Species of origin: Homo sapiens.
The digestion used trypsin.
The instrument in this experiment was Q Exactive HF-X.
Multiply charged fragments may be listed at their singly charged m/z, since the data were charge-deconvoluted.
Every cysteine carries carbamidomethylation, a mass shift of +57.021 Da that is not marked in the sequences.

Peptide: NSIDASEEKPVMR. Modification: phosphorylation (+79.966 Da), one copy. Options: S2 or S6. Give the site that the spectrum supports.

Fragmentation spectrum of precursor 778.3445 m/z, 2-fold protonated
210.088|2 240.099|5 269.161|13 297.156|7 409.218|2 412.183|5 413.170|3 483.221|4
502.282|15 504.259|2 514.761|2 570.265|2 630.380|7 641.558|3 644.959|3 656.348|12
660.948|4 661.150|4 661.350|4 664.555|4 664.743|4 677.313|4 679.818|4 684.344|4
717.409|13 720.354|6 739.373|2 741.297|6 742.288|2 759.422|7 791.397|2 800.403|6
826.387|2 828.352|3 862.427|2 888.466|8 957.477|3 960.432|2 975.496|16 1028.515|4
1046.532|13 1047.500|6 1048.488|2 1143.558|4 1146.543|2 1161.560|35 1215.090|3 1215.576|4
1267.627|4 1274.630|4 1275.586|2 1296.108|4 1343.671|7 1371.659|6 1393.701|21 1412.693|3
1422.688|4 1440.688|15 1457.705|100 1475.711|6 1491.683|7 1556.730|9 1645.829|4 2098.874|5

The modified site is S2, giving NS(+79.97)IDASEEKPVMR. The assignment to S2 agrees with y(8) at 975.496, y(9) at 1046.532 and y(10) at 1161.560, while the assignment to S6 does not.

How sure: 0.99
Peak annotations:
ion	m/z
b(3)-H3PO4	297.16
b(4)-H3PO4	412.18
b(5)-H3PO4	483.22
y(4)	502.28
y(9)-H2O 2+	514.76
y(5)	630.38
y(6)	759.42
y(7)	888.47
y(8)-H2O	957.48
y(8)	975.50
y(9)-H2O	1028.52
y(9)	1046.53
y(10)-H2O	1143.56
y(10)	1161.56
y(12)-H3PO4	1343.67